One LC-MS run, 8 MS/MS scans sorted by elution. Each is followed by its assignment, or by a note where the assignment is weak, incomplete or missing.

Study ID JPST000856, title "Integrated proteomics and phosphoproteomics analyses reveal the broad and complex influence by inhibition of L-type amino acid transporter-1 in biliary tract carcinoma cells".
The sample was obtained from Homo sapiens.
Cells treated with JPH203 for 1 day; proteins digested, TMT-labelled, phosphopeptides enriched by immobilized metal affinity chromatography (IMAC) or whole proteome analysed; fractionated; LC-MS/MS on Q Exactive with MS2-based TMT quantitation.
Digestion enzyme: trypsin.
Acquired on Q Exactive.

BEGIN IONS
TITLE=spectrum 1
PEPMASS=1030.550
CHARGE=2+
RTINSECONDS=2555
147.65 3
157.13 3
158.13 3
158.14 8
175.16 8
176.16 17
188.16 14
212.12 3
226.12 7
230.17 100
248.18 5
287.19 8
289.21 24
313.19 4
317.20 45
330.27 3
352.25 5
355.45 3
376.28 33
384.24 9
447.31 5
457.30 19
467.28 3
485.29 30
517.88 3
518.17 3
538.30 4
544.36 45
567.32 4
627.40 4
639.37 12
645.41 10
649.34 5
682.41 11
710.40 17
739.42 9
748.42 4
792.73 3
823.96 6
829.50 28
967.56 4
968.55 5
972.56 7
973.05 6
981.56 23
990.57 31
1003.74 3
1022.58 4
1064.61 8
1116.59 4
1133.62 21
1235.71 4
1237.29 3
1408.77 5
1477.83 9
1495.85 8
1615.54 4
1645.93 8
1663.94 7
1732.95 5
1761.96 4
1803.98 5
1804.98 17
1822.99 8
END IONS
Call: [+229.1629]-SPAPGAPTRS[+79.9663]PSTPAK[+229.1629]
Reliability: almost certain, 98%
Molecular formula: C81[13C]8H149N22[15N]2O29P | Precursor neutral mass: 2059.085 Da
Identified fragments: 226.12 (internal APG), 230.17 (tag ion), 289.21 (a1), 317.20 (b1), 376.28 (y1), 447.31 (y2), 457.30 (a3), 467.28 (b3-18), 485.29 (b3), 544.36 (y3), 567.32 (b10-98(2+)), 627.40 (y4-18), 639.37 (b5), 645.41 (y4), 682.41 (a6), 710.40 (b6), 739.42 (y13-98(2+)), 829.50 (y6), 981.56 (precursor-98(2+)), 1064.61 (b9), 1133.62 (b10-98), 1477.83 (y13-98), 1645.93 (y15-98)

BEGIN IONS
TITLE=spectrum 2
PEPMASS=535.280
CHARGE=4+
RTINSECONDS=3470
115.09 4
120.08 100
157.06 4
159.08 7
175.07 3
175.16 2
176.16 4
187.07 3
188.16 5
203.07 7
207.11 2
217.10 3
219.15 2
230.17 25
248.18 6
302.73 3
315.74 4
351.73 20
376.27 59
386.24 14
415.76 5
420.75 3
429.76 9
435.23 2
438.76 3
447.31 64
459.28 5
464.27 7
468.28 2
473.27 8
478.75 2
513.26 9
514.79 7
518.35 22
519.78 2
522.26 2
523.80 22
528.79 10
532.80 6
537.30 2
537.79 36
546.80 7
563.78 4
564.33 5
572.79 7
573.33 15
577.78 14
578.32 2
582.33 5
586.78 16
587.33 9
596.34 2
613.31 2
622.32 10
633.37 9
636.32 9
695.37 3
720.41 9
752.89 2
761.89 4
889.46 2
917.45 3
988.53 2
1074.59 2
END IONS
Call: [+229.1629]-K[+229.1629]DS[+79.9663]SSEVFSDAAK[+229.1629]
Reliability: highly likely, 95%
Molecular formula: C81[13C]12H152N18[15N]3O33P | Precursor neutral mass: 2137.091 Da
Identified fragments: 120.08 (Imm-F), 157.06 (internal SS-18), 159.08 (internal DA-28), 175.07 (internal SS), 187.07 (internal DA), 203.07 (internal SD), 230.17 (tag ion), 351.73 (b2(2+)), 376.27 (y1), 386.24 (b3-98(2+)), 429.76 (b4-98(2+)), 435.23 (b3(2+)), 447.31 (y2), 473.27 (b5-98(2+)), 478.75 (b4(2+)), 513.26 (b5-18(2+)), 518.35 (y3), 522.26 (b5(2+)), 537.79 (b6-98(2+)), 577.78 (b6-18(2+)), 586.78 (b6(2+)), 587.33 (b7-98(2+)), 633.37 (y4), 636.32 (b7(2+)), 720.41 (y5), 761.89 (b10-98(2+)), 1074.59 (b6-98)

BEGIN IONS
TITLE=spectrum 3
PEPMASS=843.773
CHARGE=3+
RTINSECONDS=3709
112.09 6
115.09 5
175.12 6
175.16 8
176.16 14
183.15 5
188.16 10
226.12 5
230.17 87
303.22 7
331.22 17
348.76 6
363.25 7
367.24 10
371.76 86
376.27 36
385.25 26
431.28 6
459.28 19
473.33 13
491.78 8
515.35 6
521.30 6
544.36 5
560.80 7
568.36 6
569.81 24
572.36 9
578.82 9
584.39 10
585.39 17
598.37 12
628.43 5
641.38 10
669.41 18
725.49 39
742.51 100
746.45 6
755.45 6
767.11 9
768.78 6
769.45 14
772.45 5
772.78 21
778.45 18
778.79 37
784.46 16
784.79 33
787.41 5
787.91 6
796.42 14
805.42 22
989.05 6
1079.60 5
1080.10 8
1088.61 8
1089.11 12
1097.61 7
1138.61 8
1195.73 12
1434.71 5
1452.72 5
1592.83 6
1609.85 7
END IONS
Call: [+229.1629]-TQLS[+79.9663]QGRSS[+79.9663]PQLDPLRK[+229.1629]
Reliability: more likely than not, 65%
Competing matches: [+229.1629]-TQLS[+79.9663]QGRS[+79.9663]SPQLDPLRK[+229.1629] (less likely, 25%); [+229.1629]-TQLSQGRS[+79.9663]S[+79.9663]PQLDPLRK[+229.1629] (less likely, 10%)
The site of the modification is ambiguous.
Precursor neutral mass: 2528.297 Da
Identified fragments, assuming the first: 112.09 (Imm-R-17), 226.12 (internal PQ), 230.17 (tag ion), 303.22 (a1), 331.22 (b1), 363.25 (y4-17(2+)), 367.24 (internal PLR), 371.76 (y4(2+)), 376.27 (y1), 431.28 (a2), 459.28 (b2), 491.78 (b7-98(2+)), 515.35 (y2-17), 544.36 (a3), 572.36 (b3), 598.37 (y8(2+)), 628.43 (y3-17), 641.38 (b4-98), 725.49 (y4-17), 742.51 (y4), 1195.73 (y8)

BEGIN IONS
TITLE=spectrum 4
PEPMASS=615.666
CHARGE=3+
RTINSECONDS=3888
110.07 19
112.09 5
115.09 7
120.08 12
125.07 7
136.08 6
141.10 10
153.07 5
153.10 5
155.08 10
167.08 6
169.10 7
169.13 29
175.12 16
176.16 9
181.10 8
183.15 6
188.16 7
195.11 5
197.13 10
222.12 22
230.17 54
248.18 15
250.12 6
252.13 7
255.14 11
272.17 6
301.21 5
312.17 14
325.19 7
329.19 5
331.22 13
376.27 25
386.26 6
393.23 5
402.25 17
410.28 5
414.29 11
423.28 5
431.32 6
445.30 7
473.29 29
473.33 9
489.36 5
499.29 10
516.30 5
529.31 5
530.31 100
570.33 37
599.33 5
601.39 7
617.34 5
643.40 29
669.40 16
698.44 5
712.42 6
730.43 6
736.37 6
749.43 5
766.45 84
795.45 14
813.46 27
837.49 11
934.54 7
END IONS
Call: [+229.1629]-TAAGIST[+79.9663]PAPVAGLGPR
Reliability: highly likely, 95%
Molecular formula: C75[13C]4H135N21[15N]O26P | Precursor neutral mass: 1843.976 Da
Identified fragments: 112.09 (Imm-R-17), 141.10 (internal PA-28), 155.08 (internal GP), 169.10 (internal PA), 169.13 (internal PV-28), 175.12 (y1), 197.13 (internal PV), 230.17 (tag ion), 255.14 (y2-17), 272.17 (y2), 312.17 (y3-17), 325.19 (internal PVAG), 329.19 (y3), 331.22 (b1), 402.25 (b2), 445.30 (a3), 473.29 (b3), 499.29 (y5), 530.31 (b4), 570.33 (y6), 643.40 (b5), 669.40 (y7), 712.42 (b6-18), 730.43 (b6), 749.43 (y8-17), 766.45 (y8), 813.46 (b7-98), 837.49 (y9), 934.54 (y10)

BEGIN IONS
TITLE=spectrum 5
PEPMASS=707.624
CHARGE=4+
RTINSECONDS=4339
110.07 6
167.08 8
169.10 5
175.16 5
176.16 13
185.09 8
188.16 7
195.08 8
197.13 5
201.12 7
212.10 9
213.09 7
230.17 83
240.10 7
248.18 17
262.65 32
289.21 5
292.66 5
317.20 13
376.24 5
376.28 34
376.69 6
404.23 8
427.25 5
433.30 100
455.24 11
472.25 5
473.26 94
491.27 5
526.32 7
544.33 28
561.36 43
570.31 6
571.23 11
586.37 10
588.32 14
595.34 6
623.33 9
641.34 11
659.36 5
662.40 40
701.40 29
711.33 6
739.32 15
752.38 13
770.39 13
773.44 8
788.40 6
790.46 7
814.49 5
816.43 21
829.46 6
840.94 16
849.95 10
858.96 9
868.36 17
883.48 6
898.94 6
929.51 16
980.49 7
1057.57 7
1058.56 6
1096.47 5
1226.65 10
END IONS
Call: [+229.1629]-SSS[+79.9663]PAELDLK[+229.1629]DDLQQTQGK[+229.1629]
Reliability: almost certain, 98%
Molecular formula: C109[13C]12H203N27[15N]3O44P | Precursor neutral mass: 2826.467 Da
Identified fragments: 169.10 (internal PA), 230.17 (tag ion), 289.21 (a1), 317.20 (b1), 376.24 (a2), 376.28 (y1), 404.23 (b2), 433.30 (y2), 473.26 (b3-98), 544.33 (y3-17), 561.36 (y3), 570.31 (b4-98), 571.23 (b3), 586.37 (internal DLK[+229.1629]), 588.32 (internal K[+229.1629]DD), 641.34 (b5-98), 662.40 (y4), 701.40 (internal DLK[+229.1629]D), 711.33 (a5), 739.32 (b5), 770.39 (b6-98), 773.44 (y5-17), 790.46 (y5), 849.95 (b12-98(2+)), 868.36 (b6), 883.48 (b7-98), 898.94 (b12(2+)), 1096.47 (b8)

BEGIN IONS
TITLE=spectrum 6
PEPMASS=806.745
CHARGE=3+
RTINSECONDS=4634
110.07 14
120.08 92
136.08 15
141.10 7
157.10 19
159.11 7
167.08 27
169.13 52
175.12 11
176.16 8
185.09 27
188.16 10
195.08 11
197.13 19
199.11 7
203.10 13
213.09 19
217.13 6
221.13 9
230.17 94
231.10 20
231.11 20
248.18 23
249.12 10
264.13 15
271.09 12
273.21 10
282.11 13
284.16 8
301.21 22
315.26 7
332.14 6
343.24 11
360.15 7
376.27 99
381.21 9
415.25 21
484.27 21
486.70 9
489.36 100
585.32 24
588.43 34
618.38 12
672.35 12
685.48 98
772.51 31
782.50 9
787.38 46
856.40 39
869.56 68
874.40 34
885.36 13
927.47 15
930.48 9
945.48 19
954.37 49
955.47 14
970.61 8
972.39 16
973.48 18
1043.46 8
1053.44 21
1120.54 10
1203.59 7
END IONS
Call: [+229.1629]-ANS[+79.9663]TSDSVFTETPSPVLK[+229.1629]
Reliability: more likely than not, 80%
Competing matches: [+229.1629]-ANST[+79.9663]SDSVFTETPSPVLK[+229.1629] (less likely, 10%); [+229.1629]-ANSTS[+79.9663]DSVFTETPSPVLK[+229.1629] (less likely, 5%)
The site of the modification is ambiguous.
Precursor neutral mass: 2417.213 Da
Identified fragments, assuming the first: 120.08 (Imm-F), 157.10 (internal PS-28), 167.08 (internal PS-18), 169.13 (internal PV-28), 185.09 (internal PS), 197.13 (internal PV), 199.11 (internal TP), 203.10 (internal TE-28), 213.09 (internal TE-18), 221.13 (internal FT-28), 230.17 (tag ion), 231.10 (internal TE), 231.11 (internal FT-18), 249.12 (internal FT), 273.21 (a1), 284.16 (internal SPV), 301.21 (b1), 332.14 (internal TET), 343.24 (y4(2+)), 376.27 (y1), 381.21 (internal PSPV), 415.25 (b2), 484.27 (b3-98), 489.36 (y2), 585.32 (b4-98), 588.43 (y3), 672.35 (b5-98), 685.48 (y4), 772.51 (y5), 787.38 (b6-98), 869.56 (y6), 874.40 (b7-98), 885.36 (b6), 954.37 (b7-18), 970.61 (y7), 972.39 (b7), 973.48 (b8-98), 1053.44 (b8-18), 1120.54 (b9-98)

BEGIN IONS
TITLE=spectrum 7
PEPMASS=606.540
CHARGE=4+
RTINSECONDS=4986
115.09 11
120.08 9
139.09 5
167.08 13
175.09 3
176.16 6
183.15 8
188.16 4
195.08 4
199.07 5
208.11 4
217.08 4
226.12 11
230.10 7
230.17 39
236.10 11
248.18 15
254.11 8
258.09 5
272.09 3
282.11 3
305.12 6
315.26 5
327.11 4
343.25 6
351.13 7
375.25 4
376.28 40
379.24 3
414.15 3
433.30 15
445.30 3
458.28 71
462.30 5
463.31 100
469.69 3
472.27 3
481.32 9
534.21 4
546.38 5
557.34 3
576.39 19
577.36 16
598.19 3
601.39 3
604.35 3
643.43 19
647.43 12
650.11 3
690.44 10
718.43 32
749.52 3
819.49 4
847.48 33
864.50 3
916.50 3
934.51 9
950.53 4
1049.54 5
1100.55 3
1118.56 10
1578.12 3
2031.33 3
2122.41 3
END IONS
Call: [+229.1629]-LDFIESDS[+79.9663]PC[+57.0215]SSEALSK[+229.1629]
Reliability: almost certain, 98%
Molecular formula: C95[13C]8H166N21[15N]2O39PS | Precursor neutral mass: 2422.131 Da
Identified fragments: 120.08 (Imm-F), 199.07 (internal ES-18), 217.08 (internal ES), 230.10 (internal PC[+57.0215]-28), 230.17 (tag ion), 258.09 (internal PC[+57.0215]), 315.26 (a1), 343.25 (b1), 376.28 (y1), 445.30 (y2-18), 458.28 (b2), 463.31 (y2), 576.39 (y3), 577.36 (a3), 647.43 (y4), 690.44 (a4), 718.43 (b4), 819.49 (a5), 847.48 (b5), 916.50 (b6-18), 934.51 (b6), 950.53 (y7), 1049.54 (b7), 1118.56 (b8-98)

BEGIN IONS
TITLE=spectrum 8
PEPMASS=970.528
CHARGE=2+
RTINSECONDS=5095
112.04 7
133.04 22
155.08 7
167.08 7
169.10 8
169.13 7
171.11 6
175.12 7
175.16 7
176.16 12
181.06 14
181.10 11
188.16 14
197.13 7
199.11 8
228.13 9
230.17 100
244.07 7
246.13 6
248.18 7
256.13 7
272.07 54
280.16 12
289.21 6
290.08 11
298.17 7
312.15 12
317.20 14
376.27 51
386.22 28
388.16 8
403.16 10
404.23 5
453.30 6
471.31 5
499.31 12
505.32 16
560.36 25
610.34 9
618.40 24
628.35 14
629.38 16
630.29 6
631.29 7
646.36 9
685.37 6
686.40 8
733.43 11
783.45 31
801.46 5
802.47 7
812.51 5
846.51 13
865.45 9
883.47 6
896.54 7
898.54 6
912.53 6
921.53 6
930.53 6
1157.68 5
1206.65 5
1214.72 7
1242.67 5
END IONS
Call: [+229.1629]-SS[+79.9663]LEGPTILDIEK[+229.1629]
Reliability: highly likely, 95%
Molecular formula: C77[13C]8H145N16[15N]2O30P | Precursor neutral mass: 1939.041 Da
Identified fragments: 230.17 (tag ion), 256.13 (internal GPT), 289.21 (a1), 317.20 (b1), 376.27 (y1), 386.22 (b2-98), 499.31 (b3-98), 505.32 (y2), 618.40 (y3), 628.35 (b4-98), 685.37 (b5-98), 733.43 (y4), 846.51 (y5), 883.47 (b7-98), 921.53 (precursor-98(2+)), 1157.68 (y8), 1214.72 (y9)